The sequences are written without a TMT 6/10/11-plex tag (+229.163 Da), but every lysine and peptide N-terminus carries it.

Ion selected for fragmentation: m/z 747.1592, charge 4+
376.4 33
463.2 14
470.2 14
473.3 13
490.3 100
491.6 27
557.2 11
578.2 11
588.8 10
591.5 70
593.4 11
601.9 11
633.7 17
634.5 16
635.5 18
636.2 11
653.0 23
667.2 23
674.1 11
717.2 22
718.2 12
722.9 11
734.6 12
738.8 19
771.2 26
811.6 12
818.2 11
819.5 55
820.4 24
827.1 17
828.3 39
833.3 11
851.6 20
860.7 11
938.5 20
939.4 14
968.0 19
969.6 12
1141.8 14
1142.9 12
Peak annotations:
* 376.4 = y(1) +K
* 490.3 = y(2) +N
* 591.5 = y(3) +T
* 819.5 = y(5) +DL
* 722.9 = y(11)++
* 860.7 = y(14)++ +GAM[+15.9949]
* 968.0 = y(16)++ +NT
* 938.5 = b(6)
* 828.3 = b(13)++
* 1141.8 = b(19)++
* 473.3 = y(2)-NH3
* 593.4 = b(3)-H2O
* 820.4 = y(5) 13C
* 939.4 = b(6) 13C
Best candidate: YAM[+15.9949]LDVLNTGAM[+15.9949]IGQTLIDLTNK
Probability: 90%
Mods: oxidation on M3 and oxidation on M12; Elemental formula: C125[13C]8H223N29[15N]2O41S2; Intensity explained: 52%; Bonds covered: 10 of 22; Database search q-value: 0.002; Observed mass: 2984.608 Da; Order taken from the database: Y1-V6, N8-T9, G10-M12, G14-I18

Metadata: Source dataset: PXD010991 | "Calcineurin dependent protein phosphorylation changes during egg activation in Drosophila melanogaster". The sample material stems from Drosophila melanogaster. Sample conditions: material: mature oocytes and activated unfertilized eggs (mixed in TMT set); extract: global proteome (high-pH reversed-phase fractions combined); mixed conditions: control and calcineurin-perturbed germline, oocyte and activated egg. The proteins had been digested by trypsin. The instrument in this experiment was Orbitrap Fusion. MS2 resolution: low (0.5 m/z tolerance).